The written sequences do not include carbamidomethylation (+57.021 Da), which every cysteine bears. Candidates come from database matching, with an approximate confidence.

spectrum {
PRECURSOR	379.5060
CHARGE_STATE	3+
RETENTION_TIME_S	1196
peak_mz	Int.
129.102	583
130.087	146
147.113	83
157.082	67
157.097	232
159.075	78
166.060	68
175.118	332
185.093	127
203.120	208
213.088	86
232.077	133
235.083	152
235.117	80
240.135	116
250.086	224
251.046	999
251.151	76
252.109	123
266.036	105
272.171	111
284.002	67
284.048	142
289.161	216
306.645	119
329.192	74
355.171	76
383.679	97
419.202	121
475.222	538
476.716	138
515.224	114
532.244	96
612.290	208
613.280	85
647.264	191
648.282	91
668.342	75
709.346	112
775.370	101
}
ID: SPDAGPHGQDR
Match probability: 0.99
Could also be: none in contention
Modified residues: none
Chemical formula: C45H69N17O18
Theoretical neutral mass: 1135.5006 Da
Explained intensity: 31%
Bonds covered: 7 of 10
Termini: one end was not made by the enzyme
Interpreted peaks:
a(2) 157.097
y(1) 175.118
b(2) 185.093
y(5)^2+ 306.645
y(6)^2+ 355.171
y(7)^2+ 383.679
y(8)^2+ 419.202
y(4) 475.222
y(9)^2+ 476.716
y(5) 612.290
y(6) 709.346

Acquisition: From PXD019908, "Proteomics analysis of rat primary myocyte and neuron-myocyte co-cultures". Biological source: Rattus norvegicus. The study asks how sympathetic neurons affect cardiomyocyte network dynamics and conduction, using neonatal rat cardiomyocyte monocultures and sympathetic stellate neuron–cardiomyocyte co-cultures. Label-free proteomics compared co-cultures with myocyte monocultures. Only the co-culture runs are in this set. Digestion protease: trypsin. The instrument was Q Exactive.